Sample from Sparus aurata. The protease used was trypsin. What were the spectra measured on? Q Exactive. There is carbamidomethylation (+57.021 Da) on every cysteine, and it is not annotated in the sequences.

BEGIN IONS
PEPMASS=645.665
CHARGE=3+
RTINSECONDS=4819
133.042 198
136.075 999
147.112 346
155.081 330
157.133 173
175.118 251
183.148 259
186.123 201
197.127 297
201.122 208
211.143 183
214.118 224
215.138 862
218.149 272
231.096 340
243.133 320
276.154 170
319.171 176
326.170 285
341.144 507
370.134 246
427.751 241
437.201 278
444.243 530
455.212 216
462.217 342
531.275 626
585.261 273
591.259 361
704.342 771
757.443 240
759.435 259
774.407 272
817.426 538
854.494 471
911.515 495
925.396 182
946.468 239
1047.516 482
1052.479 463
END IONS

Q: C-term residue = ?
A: Lysine, symbol K.

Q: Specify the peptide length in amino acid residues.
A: 20 residues.

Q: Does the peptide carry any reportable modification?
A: None to report.

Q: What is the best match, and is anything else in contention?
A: VNAGDQPGADVGPLISPEAK - secure, 99%

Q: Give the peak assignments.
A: y5 = 531.275 | y4 = 444.243 | internal DQP = 341.144 | y9 = 911.515 | y8 = 854.494 | y1 = 147.112 | b6 = 585.261 | y2 = 218.149 | y8 2+ = 427.751 | y7 = 757.443 | b2 = 214.118 | y2-NH3 = 201.122 | a2 = 186.123 | b10 = 925.396

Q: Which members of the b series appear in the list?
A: b2, b6 and b10.